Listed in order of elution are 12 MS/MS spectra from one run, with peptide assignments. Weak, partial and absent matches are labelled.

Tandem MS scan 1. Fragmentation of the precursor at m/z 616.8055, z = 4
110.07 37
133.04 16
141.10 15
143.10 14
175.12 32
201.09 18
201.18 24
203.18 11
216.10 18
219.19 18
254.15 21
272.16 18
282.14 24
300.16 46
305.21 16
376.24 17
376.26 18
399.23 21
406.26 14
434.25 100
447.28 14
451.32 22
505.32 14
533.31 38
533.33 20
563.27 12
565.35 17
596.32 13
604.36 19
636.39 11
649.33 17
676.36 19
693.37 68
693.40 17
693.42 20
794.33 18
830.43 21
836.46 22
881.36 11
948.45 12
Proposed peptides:
1) (itraq8)-EVAGGDDESQIDIHPAVNHR as its M+1 isotope (strong, 90%)
Modified residues: an iTRAQ 8-plex tag on the N-terminus
Identified fragments:
110.07 37 immonium H
133.04 16 ?
141.10 15 ?
143.10 14 ?
175.12 32 y1
201.09 18 ?
201.18 24 ?
203.18 11 ?
216.10 18 internal-SQ
219.19 18 ?
254.15 21 ?
272.16 18 ?
282.14 24 ?
300.16 46 ?
305.21 16 ?
376.24 17 ?
376.26 18 ?
399.23 21 ?
406.26 14 a1
434.25 100 b1
447.28 14 ?
451.32 22 ?
505.32 14 a2
533.31 38 ?
533.33 20 b2
563.27 12 ?
565.35 17 ?
596.32 13 y5
604.36 19 b3
636.39 11 ?
649.33 17 ?
676.36 19 y6-NH3
693.37 68 y6
693.40 17 ?
693.42 20 ?
794.33 18 ?
830.43 21 y7
836.46 22 ?
881.36 11 ?
948.45 12 b7

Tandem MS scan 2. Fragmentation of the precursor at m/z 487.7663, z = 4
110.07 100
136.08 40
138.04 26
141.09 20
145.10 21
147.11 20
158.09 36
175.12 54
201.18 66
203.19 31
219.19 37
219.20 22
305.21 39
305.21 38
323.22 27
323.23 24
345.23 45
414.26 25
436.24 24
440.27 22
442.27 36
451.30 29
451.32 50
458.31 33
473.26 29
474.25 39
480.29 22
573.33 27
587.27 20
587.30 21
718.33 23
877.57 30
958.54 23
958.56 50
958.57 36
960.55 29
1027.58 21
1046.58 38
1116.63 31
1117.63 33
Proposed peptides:
1) (itraq8)-RPITADSALMNPNSR as its M+1 isotope (moderate, 70%)
Identified fragments:
110.07 100 ?
136.08 40 ?
138.04 26 ?
141.09 20 ?
145.10 21 ?
147.11 20 ?
158.09 36 y1-NH3
175.12 54 y1
201.18 66 ?
203.19 31 ?
219.19 37 ?
219.20 22 ?
305.21 39 ?
305.21 38 tag ion
323.22 27 ?
323.23 24 ?
345.23 45 ?
414.26 25 ?
436.24 24 ?
440.27 22 ?
442.27 36 ?
451.30 29 ?
451.32 50 ?
458.31 33 ?
473.26 29 ?
474.25 39 ?
480.29 22 ?
573.33 27 ?
587.27 20 ?
587.30 21 y5
718.33 23 y6
877.57 30 ?
958.54 23 ?
958.56 50 b6
958.57 36 ?
960.55 29 ?
1027.58 21 b7-H2O
1046.58 38 ?
1116.63 31 b8
1117.63 33 b8 iso1

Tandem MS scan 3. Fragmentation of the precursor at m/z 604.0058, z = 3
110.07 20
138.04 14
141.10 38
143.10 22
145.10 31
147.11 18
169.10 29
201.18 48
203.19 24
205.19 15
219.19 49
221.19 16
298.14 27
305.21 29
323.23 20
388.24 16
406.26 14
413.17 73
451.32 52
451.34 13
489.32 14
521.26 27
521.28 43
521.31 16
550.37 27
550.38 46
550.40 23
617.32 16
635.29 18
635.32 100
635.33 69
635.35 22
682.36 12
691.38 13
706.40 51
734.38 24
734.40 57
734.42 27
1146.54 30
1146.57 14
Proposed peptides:
1) (itraq8)-TDNVPAEDIVK(itraq8) as its M+1 isotope (very strong, 99%)
Modified residues: an iTRAQ 8-plex tag on the N-terminus and an iTRAQ 8-plex tag on K11
Protein match: Ribulose bisphosphate carboxylase/oxygenase activase, chloroplastic (Ahy_A03g011375, A0A445DQJ5)
Species: Arachis hypogaea
Identified fragments:
110.07 20 ?
138.04 14 ?
141.10 38 ?
143.10 22 ?
145.10 31 ?
147.11 18 ?
169.10 29 ?
201.18 48 ?
203.19 24 ?
205.19 15 ?
219.19 49 ?
221.19 16 ?
298.14 27 internal-PAE
305.21 29 tag ion
323.23 20 ?
388.24 16 ?
406.26 14 b1
413.17 73 internal-PAED
451.32 52 y1
451.34 13 ?
489.32 14 ?
521.26 27 ?
521.28 43 b2
521.31 16 ?
550.37 27 ?
550.38 46 y2
550.40 23 ?
617.32 16 b3-H2O
635.29 18 ?
635.32 100 ?
635.33 69 b3
635.35 22 ?
682.36 12 ?
691.38 13 ?
706.40 51 a4
734.38 24 ?
734.40 57 b4
734.42 27 ?
1146.54 30 ?
1146.57 14 b8

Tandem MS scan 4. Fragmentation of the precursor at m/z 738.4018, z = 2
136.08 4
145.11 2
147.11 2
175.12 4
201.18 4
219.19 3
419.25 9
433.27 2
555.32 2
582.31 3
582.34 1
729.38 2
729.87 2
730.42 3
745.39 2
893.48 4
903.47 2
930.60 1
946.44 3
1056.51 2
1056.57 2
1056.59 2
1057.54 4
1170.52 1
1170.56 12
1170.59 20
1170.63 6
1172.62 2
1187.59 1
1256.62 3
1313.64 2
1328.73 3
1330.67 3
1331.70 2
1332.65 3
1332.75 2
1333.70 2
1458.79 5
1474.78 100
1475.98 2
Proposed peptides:
1) (itraq8)-NYYSNLQIR as its M+1 isotope (very strong, 99%)
Modified residues: an iTRAQ 8-plex tag on the N-terminus
Protein match: Peroxidase (Ahy_B04g069825, A0A444ZDN9)
Species: Arachis hypogaea
Identified fragments:
136.08 4 immonium Y
145.11 2 ?
147.11 2 ?
175.12 4 y1
201.18 4 ?
219.19 3 ?
419.25 9 b1
433.27 2 ?
555.32 2 ?
582.31 3 b2
582.34 1 ?
729.38 2 p-NH3++
729.87 2 ?
730.42 3 y6
745.39 2 b3
893.48 4 y7
903.47 2 ?
930.60 1 ?
946.44 3 b5
1056.51 2 ?
1056.57 2 ?
1056.59 2 ?
1057.54 4 ?
1170.52 1 ?
1170.56 12 b7-NH3
1170.59 20 ?
1170.63 6 ?
1172.62 2 ?
1187.59 1 b7
1256.62 3 ?
1313.64 2 ?
1328.73 3 ?
1330.67 3 ?
1331.70 2 ?
1332.65 3 ?
1332.75 2 ?
1333.70 2 ?
1458.79 5 ?
1474.78 100 p
1475.98 2 ?

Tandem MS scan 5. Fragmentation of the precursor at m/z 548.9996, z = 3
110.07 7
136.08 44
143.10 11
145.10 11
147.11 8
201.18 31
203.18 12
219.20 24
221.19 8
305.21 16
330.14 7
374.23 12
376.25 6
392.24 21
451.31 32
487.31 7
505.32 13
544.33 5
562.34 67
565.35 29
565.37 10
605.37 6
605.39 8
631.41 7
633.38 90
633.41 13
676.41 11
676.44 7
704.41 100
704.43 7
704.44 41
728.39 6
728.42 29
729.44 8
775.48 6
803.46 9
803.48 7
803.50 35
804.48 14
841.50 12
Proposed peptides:
1) (itraq8)-SLGAAVIYNK(itraq8) as its M+1 isotope (very strong, 98%)
Modified residues: an iTRAQ 8-plex tag on the N-terminus and an iTRAQ 8-plex tag on K10
Identified fragments:
110.07 7 ?
136.08 44 ?
143.10 11 ?
145.10 11 ?
147.11 8 ?
201.18 31 ?
203.18 12 ?
219.20 24 ?
221.19 8 ?
305.21 16 ?
330.14 7 ?
374.23 12 ?
376.25 6 ?
392.24 21 b1
451.31 32 y1
487.31 7 b2-H2O
505.32 13 b2
544.33 5 b3-H2O
562.34 67 b3
565.35 29 y2
565.37 10 ?
605.37 6 ?
605.39 8 a4
631.41 7 ?
633.38 90 b4
633.41 13 ?
676.41 11 ?
676.44 7 ?
704.41 100 b5
704.43 7 ?
704.44 41 ?
728.39 6 ?
728.42 29 y3
729.44 8 ?
775.48 6 ?
803.46 9 ?
803.48 7 b6
803.50 35 ?
804.48 14 b6 iso1
841.50 12 y4

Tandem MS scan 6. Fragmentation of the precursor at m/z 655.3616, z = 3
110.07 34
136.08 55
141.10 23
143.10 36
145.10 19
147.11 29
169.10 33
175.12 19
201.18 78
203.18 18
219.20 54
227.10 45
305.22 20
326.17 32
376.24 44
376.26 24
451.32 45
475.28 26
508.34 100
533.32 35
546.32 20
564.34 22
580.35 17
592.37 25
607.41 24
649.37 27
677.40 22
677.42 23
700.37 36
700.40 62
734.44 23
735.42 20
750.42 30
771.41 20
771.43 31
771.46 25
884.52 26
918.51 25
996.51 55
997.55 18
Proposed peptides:
1) (itraq8)-ATSLGFDMQTVGK(itraq8) as its M+1 isotope (very strong, 98%)
Modified residues: an iTRAQ 8-plex tag on the N-terminus and an iTRAQ 8-plex tag on K13
Protein match: AIG1-type G domain-containing protein (Ahy_A02g007260, A0A445EC73)
Species: Arachis hypogaea
Identified fragments:
110.07 34 ?
136.08 55 ?
141.10 23 ?
143.10 36 ?
145.10 19 ?
147.11 29 ?
169.10 33 ?
175.12 19 ?
201.18 78 ?
203.18 18 ?
219.20 54 ?
227.10 45 ?
305.22 20 ?
326.17 32 ?
376.24 44 b1
376.26 24 ?
451.32 45 y1
475.28 26 y6-H2O++
508.34 100 y2
533.32 35 ?
546.32 20 b3-H2O
564.34 22 b3
580.35 17 ?
592.37 25 ?
607.41 24 y3
649.37 27 ?
677.40 22 ?
677.42 23 b4
700.37 36 y10++
700.40 62 ?
734.44 23 b5
735.42 20 ?
750.42 30 ?
771.41 20 ?
771.43 31 ?
771.46 25 ?
884.52 26 ?
918.51 25 ?
996.51 55 ?
997.55 18 ?

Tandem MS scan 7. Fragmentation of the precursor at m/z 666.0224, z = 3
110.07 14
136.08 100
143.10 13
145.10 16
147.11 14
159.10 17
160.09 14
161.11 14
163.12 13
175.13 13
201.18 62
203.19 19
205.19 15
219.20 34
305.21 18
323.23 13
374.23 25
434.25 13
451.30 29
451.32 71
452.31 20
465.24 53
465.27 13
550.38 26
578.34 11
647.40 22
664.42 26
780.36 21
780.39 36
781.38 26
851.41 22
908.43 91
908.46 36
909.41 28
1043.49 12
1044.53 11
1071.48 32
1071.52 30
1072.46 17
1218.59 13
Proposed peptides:
1) (itraq8)-C(cam)ISDAGYFINVK(itraq8) as its M+1 isotope (strong, 90%)
2) (itraq8)-C(cam)ISDAGYFIN(deam)VK(itraq8) (very weak, 10%)
The 1 Da shift has two readings: isotope or deamidation.
Modified residues: an iTRAQ 8-plex tag on the N-terminus, carbamidomethylation on C1 and an iTRAQ 8-plex tag on K12
Identified fragments for the first candidate:
110.07 14 ?
136.08 100 immonium Y
143.10 13 ?
145.10 16 ?
147.11 14 ?
159.10 17 ?
160.09 14 ?
161.11 14 ?
163.12 13 ?
175.13 13 ?
201.18 62 ?
203.19 19 ?
205.19 15 ?
219.20 34 ?
305.21 18 ?
323.23 13 ?
374.23 25 ?
434.25 13 ?
451.30 29 ?
451.32 71 y1
452.31 20 ?
465.24 53 b1
465.27 13 ?
550.38 26 y2
578.34 11 b2
647.40 22 y3-NH3
664.42 26 ?
780.36 21 ?
780.39 36 b4
781.38 26 ?
851.41 22 b5
908.43 91 ?
908.46 36 b6
909.41 28 ?
1043.49 12 ?
1044.53 11 ?
1071.48 32 ?
1071.52 30 b7
1072.46 17 ?
1218.59 13 b8

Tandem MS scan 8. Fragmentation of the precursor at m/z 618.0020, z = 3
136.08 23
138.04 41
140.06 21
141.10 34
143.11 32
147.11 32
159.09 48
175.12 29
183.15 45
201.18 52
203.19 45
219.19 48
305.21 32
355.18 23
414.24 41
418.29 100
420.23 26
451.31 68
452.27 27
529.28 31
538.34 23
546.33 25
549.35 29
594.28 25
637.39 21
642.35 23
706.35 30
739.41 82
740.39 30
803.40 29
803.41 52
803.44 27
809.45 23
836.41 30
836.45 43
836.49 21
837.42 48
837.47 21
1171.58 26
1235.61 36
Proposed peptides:
1) (itraq8)-LMTGELVPIDGM(ox)VR as its M+1 isotope (moderate, 70%)
Identified fragments:
136.08 23 ?
138.04 41 ?
140.06 21 ?
141.10 34 ?
143.11 32 ?
147.11 32 ?
159.09 48 ?
175.12 29 y1
183.15 45 ?
201.18 52 ?
203.19 45 ?
219.19 48 ?
305.21 32 ?
355.18 23 ?
414.24 41 y4-CH4SO
418.29 100 b1
420.23 26 ?
451.31 68 ?
452.27 27 ?
529.28 31 ?
538.34 23 ?
546.33 25 ?
549.35 29 b2
594.28 25 ?
637.39 21 ?
642.35 23 y6-CH4SO
706.35 30 y6
739.41 82 ?
740.39 30 ?
803.40 29 ?
803.41 52 y7
803.44 27 ?
809.45 23 ?
836.41 30 ?
836.45 43 b5
836.49 21 ?
837.42 48 ?
837.47 21 ?
1171.58 26 ?
1235.61 36 ?

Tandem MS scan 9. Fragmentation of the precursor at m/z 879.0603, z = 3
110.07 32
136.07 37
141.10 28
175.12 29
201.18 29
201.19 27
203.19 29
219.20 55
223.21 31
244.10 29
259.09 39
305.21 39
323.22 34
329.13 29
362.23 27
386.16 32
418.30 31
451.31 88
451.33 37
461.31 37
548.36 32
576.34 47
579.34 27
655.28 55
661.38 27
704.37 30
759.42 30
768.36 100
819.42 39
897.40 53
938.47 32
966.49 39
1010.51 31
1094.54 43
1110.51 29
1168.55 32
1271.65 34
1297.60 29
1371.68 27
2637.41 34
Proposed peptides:
1) (itraq8)-GVDQN(deam)FQDEEGTLEIGMEYR (strong, 85%)
2) (itraq8)-GVDQ(deam)NFQDEEGTLEIGMEYR (very weak, 10%)
The doubt is over which residue is modified.
Modified residues: an iTRAQ 8-plex tag on the N-terminus and deamidation on N5
Identified fragments for the first candidate:
110.07 32 ?
136.07 37 immonium Y
141.10 28 ?
175.12 29 y1
201.18 29 ?
201.19 27 ?
203.19 29 ?
219.20 55 ?
223.21 31 ?
244.10 29 ?
259.09 39 ?
305.21 39 ?
323.22 34 ?
329.13 29 ?
362.23 27 b1
386.16 32 ?
418.30 31 ?
451.31 88 ?
451.33 37 ?
461.31 37 ?
548.36 32 ?
576.34 47 b3
579.34 27 ?
655.28 55 y5
661.38 27 ?
704.37 30 ?
759.42 30 ?
768.36 100 y6
819.42 39 b5
897.40 53 ?
938.47 32 ?
966.49 39 b6
1010.51 31 y8
1094.54 43 b7
1110.51 29 ?
1168.55 32 y10
1271.65 34 ?
1297.60 29 y11
1371.68 27 ?
2637.41 34 ?

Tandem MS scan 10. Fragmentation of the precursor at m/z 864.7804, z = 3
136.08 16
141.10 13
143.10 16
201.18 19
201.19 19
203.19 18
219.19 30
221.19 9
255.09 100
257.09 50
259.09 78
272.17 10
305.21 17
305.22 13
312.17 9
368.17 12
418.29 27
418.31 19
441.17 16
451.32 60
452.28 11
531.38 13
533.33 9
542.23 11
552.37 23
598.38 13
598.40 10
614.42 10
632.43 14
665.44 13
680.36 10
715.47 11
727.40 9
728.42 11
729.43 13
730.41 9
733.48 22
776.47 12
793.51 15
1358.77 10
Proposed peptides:
1) (itraq8)-LLTTPNNDFDADQLMFK(itraq8) as its M+1 isotope (weak, 50%)
2) (itraq8)-LLTTPNN(deam)DFDADQLMFK(itraq8) (very weak, 20%)
3) (itraq8)-LLTTPN(deam)NDFDADQLMFK(itraq8) (very weak, 15%)
The 1 Da shift has two readings: isotope or deamidation.
Identified fragments for the first candidate:
136.08 16 ?
141.10 13 ?
143.10 16 ?
201.18 19 ?
201.19 19 ?
203.19 18 ?
219.19 30 ?
221.19 9 ?
255.09 100 ?
257.09 50 ?
259.09 78 ?
272.17 10 ?
305.21 17 ?
305.22 13 ?
312.17 9 ?
368.17 12 ?
418.29 27 b1
418.31 19 ?
441.17 16 ?
451.32 60 y1
452.28 11 ?
531.38 13 b2
533.33 9 ?
542.23 11 ?
552.37 23 ?
598.38 13 y2
598.40 10 ?
614.42 10 b3-H2O
632.43 14 b3
665.44 13 ?
680.36 10 ?
715.47 11 b4-H2O
727.40 9 ?
728.42 11 ?
729.43 13 y3
730.41 9 ?
733.48 22 b4
776.47 12 ?
793.51 15 ?
1358.77 10 ?

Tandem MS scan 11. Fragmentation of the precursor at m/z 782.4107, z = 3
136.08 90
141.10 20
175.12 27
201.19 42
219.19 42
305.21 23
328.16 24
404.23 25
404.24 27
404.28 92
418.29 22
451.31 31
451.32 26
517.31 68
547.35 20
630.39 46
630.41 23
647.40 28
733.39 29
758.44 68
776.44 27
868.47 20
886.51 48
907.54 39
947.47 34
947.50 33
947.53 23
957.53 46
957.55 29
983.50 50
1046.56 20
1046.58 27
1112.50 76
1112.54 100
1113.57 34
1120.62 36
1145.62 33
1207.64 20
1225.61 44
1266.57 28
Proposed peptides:
1) (itraq8)-VFTSEDELYAQQILSAAR (very strong, 99%)
Modified residues: an iTRAQ 8-plex tag on the N-terminus
Protein match: Peptidase M20 dimerisation domain-containing protein (Ahy_A10g048892, A0A445B644)
Species: Arachis hypogaea
Identified fragments:
136.08 90 immonium Y
141.10 20 ?
175.12 27 y1
201.19 42 ?
219.19 42 ?
305.21 23 tag ion
328.16 24 internal-AQQ
404.23 25 y4
404.24 27 ?
404.28 92 b1
418.29 22 ?
451.31 31 ?
451.32 26 ?
517.31 68 y5
547.35 20 ?
630.39 46 y6
630.41 23 ?
647.40 28 ?
733.39 29 ?
758.44 68 y7
776.44 27 ?
868.47 20 b5
886.51 48 y8
907.54 39 ?
947.47 34 ?
947.50 33 ?
947.53 23 ?
957.53 46 ?
957.55 29 y9
983.50 50 b6
1046.56 20 ?
1046.58 27 ?
1112.50 76 ?
1112.54 100 b7
1113.57 34 ?
1120.62 36 y10
1145.62 33 ?
1207.64 20 b8-H2O
1225.61 44 b8
1266.57 28 ?

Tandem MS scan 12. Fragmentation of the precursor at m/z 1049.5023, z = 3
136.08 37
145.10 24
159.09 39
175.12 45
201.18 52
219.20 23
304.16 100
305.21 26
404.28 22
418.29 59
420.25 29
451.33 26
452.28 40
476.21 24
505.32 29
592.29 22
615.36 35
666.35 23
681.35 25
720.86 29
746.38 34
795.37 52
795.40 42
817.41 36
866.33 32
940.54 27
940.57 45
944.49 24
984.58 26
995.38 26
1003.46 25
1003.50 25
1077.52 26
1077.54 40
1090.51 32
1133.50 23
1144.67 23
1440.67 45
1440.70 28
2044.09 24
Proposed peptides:
1) (itraq8)-FYMAADSYSGIPVPPITQEIADGN(deam)ER (strong, 90%)
Modified residues: an iTRAQ 8-plex tag on the N-terminus and deamidation on N24
Identified fragments:
136.08 37 immonium Y
145.10 24 ?
159.09 39 ?
175.12 45 y1
201.18 52 ?
219.20 23 ?
304.16 100 y2
305.21 26 tag ion
404.28 22 ?
418.29 59 ?
420.25 29 ?
451.33 26 ?
452.28 40 b1
476.21 24 y4
505.32 29 ?
592.29 22 ?
615.36 35 ?
666.35 23 internal-PPITQE
681.35 25 ?
720.86 29 y13++
746.38 34 b3
795.37 52 ?
795.40 42 ?
817.41 36 b4
866.33 32 ?
940.54 27 ?
940.57 45 ?
944.49 24 ?
984.58 26 ?
995.38 26 ?
1003.46 25 ?
1003.50 25 b6
1077.52 26 ?
1077.54 40 ?
1090.51 32 b7
1133.50 23 y10
1144.67 23 ?
1440.67 45 ?
1440.70 28 y13
2044.09 24 ?

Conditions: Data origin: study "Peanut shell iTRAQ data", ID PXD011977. The sample was prepared from Arachis hypogaea. Protein cleavage by trypsin. The mass spectrometer used for acquisition was TripleTOF 5600.